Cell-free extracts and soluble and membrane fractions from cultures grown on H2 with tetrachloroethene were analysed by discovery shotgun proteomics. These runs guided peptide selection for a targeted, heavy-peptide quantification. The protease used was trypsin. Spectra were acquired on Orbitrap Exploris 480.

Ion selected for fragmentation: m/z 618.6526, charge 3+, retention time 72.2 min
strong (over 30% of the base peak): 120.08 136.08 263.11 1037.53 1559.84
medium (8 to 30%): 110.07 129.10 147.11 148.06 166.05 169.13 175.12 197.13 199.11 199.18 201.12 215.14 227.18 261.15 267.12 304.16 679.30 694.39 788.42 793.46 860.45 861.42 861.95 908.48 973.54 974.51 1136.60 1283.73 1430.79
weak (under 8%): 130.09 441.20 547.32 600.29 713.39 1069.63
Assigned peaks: 120.08 -> immonium F, 136.08 -> immonium Y, 175.12 -> y1, 267.12 -> a2, 861.95 -> y14++, 1069.63 -> y9, 1283.73 -> y11, 1430.79 -> y12, 1559.84 -> y13
Proposed sequence: MYEFVDRLMNVALPR, 0.90
Formula: C83H132N22O22S2; Error: +1.7 ppm; Intensity explained: 26%; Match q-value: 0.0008; Neutral mass: 1852.936 Da; Residues the ladder does not order: V5-D6, R7-P14